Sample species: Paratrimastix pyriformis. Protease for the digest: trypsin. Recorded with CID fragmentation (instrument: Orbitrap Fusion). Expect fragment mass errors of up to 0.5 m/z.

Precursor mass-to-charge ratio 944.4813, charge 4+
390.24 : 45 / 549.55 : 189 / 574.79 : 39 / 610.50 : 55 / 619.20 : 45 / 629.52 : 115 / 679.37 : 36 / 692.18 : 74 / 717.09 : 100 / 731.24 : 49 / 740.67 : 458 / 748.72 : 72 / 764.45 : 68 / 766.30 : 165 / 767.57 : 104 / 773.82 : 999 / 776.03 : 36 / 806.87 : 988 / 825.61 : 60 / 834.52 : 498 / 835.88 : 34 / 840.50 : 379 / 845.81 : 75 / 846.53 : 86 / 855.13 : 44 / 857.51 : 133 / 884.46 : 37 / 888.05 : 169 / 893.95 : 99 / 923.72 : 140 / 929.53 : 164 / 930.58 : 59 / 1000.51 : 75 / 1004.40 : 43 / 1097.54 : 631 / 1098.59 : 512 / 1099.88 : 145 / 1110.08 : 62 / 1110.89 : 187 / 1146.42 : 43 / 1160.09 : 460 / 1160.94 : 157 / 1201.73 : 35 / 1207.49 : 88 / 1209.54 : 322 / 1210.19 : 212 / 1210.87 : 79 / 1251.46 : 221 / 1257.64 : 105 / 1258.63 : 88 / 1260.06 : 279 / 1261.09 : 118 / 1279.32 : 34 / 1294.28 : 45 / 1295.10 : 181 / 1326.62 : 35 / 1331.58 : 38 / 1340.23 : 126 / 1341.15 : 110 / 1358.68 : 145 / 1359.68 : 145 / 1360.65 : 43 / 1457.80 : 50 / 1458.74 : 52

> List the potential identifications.
(+229.16)-MK(+229.16)ETAEAYLGRPVENAVVTC(+57.02)PAYFNDSQR
Probability correct: 99%
Not ruled out: n/a

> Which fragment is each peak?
[(773.82, "b17^3"), (806.87, "b18^3"), (1097.54, "y9"), (1098.59, "y9 isotope"), (1160.09, "b17^2"), (740.67, "b16^3"), (840.50, "b19^3"), (1209.54, "b18^2"), (1260.06, "b19^2"), (549.55, "y9^2"), (766.30, "y6"), (929.53, "y7"), (1358.68, "y11"), (1359.68, "y11 isotope"), (629.52, "y10^2"), (1257.64, "y10"), (717.09, "b15^3"), (1258.63, "y10 isotope"), (1000.51, "y8"), (692.18, "b8^2"), (1110.08, "b16^2"), (610.50, "b7^2"), (1458.74, "y12 isotope"), (1457.80, "y12"), (390.24, "y3"), (619.20, "y5"), (855.13, "b11^2"), (574.79, "b6^2"), (1201.73, "b7-H2O")]

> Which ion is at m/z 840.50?
At m/z 840.50 the ion is b19^3, which denotes the first 19 residues (MKETAEAYLGRPVENAVVT), charge 3+.

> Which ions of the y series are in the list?
y3, y5, y6, y7, y8, y9, y10, y11 and y12.

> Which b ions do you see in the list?
b6, b7, b8, b11, b15, b16, b17, b18 and b19.

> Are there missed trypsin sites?
missed=1; after K2.